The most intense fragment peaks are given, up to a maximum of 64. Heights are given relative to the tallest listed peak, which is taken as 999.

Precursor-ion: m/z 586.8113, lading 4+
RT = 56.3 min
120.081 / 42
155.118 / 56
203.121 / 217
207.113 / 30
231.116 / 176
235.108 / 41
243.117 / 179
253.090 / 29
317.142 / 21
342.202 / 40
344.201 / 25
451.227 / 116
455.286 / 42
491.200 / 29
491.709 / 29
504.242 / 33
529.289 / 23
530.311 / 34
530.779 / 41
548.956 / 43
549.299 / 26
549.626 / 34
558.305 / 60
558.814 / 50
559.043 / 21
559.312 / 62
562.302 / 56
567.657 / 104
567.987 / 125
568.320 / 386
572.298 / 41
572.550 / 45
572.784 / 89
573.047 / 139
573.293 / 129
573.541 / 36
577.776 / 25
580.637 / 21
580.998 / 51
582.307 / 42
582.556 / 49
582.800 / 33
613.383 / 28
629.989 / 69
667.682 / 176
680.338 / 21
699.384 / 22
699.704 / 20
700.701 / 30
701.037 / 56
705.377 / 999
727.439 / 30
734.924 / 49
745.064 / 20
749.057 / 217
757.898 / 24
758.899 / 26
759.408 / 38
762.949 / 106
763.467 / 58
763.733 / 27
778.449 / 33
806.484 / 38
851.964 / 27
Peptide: VMILVKATEYLHELAEAEER
Est. probability: 90%
PTMs: none
Formula: C104H170N26O33S
Calculated mass: 2343.2144 Da
Matched intensity: 41%
Cleavages seen: 6 of 19
Precursor neutral mass: 2343.216 Da
Residues whose order the peaks leave open: V5-E9, Y10-E16, A17-R20
Peak identities: y(4) (504.242), y(11)²⁺ (680.338), y(16)³⁺ (629.989), y(17)³⁺ (667.682), y(18)³⁺ (705.377), y(18)⁴⁺ (529.289), y(19)³⁺ (749.057), b(2) (231.116), b(3) (344.201), a(2) (203.121), precursor-H2O⁴⁺ (582.307), precursor-NH3⁴⁺ (582.556)

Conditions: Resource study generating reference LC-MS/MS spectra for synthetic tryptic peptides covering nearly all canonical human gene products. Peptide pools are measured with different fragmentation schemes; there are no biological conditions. Experimental condition: run type: standard. The fragmentation method was HCD. The sample consists of synthetic peptides.